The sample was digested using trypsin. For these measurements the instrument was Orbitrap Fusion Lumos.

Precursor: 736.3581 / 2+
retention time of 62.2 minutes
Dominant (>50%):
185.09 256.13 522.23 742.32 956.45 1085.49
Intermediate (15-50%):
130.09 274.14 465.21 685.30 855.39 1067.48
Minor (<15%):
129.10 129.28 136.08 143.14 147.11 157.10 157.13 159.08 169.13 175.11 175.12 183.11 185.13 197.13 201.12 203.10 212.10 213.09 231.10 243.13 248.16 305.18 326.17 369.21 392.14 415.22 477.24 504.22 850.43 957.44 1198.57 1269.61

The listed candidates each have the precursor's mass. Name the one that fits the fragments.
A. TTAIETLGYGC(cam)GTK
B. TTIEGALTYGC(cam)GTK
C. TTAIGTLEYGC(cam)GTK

Option: A; peptide: TTAIETLGYGC(cam)GTK.

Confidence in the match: 99%
Fragment ions:
- y1-NH3, 130.09
- imm(Y), 136.08
- y1, 147.11
- int. AI-CO, 157.13
- int. GT, 159.08
- a2, 175.11
- b2-H2O, 185.09
- int. AI, 185.13
- b2, 203.10
- int. ET-H2O, 213.09
- int. ET, 231.10
- int. IE, 243.13
- y2, 248.16
- b3-H2O, 256.13
- b3, 274.14
- y3, 305.18
- b4-H2O, 369.21
- int. TAIE, 415.22
- y4, 465.21
- y5-H2O, 504.22
- y5, 522.23
- y6, 685.30
- y7, 742.32
- y8, 855.39
- y9, 956.45
- y10-H2O, 1067.48
- y10, 1085.49
- y11, 1198.57
- y12, 1269.61